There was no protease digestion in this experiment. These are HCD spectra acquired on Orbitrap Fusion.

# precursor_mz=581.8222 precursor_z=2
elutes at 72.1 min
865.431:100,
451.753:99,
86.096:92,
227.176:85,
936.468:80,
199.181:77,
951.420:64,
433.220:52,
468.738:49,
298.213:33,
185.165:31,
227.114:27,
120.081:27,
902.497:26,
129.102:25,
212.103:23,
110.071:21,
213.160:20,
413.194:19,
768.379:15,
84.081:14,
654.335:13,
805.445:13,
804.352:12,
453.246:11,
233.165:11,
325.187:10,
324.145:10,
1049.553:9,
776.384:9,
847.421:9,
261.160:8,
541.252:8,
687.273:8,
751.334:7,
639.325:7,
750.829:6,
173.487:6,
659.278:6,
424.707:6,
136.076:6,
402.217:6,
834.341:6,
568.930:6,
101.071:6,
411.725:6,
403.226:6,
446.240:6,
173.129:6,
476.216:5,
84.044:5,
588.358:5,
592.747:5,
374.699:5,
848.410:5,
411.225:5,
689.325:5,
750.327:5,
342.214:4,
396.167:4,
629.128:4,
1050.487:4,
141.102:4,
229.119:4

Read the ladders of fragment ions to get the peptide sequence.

The precursor m/z of 581.8222 at charge 2+ translates to a neutral mass of 1161.630 Da.

y series, C-terminal end first, starting from the mass of water plus a proton (19.018):
y2 227.114: +208.096 = possibly A + H
y3 413.194: +186.080 = W
y4 541.252: +128.058 = Q
y5 654.335: +113.083 = L/I
y6 768.379: +114.044 = N
y7 865.431: +97.052 = P
y8 936.468: +71.037 = A
y9 1049.553: +113.085 = L/I
Mass difference, last y ion to MH+: 113.08 = L/I

Reading the b ions from the N-terminus, with a proton (1.007) as the start:
b2 227.176: +226.169 = possibly L/I + L/I
b3 298.213: +71.037 = A

Result: LLAPNLQW[208.096], incomplete where a mass is shown. Each L may be isoleucine.

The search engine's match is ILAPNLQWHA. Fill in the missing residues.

The gap of 208.096 is HA, calculated 208.096.
Its calculated mass is 1161.629 Da, and the precursor gives 1161.630.

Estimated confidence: 0.99
Peak identities: 84.044 (immonium Q-NH3) | 86.096 (immonium L/I) | 101.071 (immonium Q) | 110.071 (immonium H) | 199.181 (a2) | 212.103 (PN internal) | 227.114 (y2) | 227.176 (b2) | 298.213 (b3) | 324.145 (WH internal) | 325.187 (PNL internal) | 413.194 (y3) | 424.707 (y7-NH3 2+) | 433.220 (y7 2+) | 453.246 (PNLQ internal) | 468.738 (y8 2+) | 541.252 (y4) | 639.325 (PNLQW internal) | 654.335 (y5) | 768.379 (y6) | 776.384 (PNLQWH internal) | 848.410 (y7-NH3) | 865.431 (y7) | 936.468 (y8) | 1049.553 (y9)
Apparently also in the isolation window: IVFDETGHFV, charge 2, m/z 582.29; its peaks: 213.160 (b2) | 402.217 (y3) | 689.325 (y6) | 804.352 (y7) | 951.420 (y8) | 1050.487 (y9)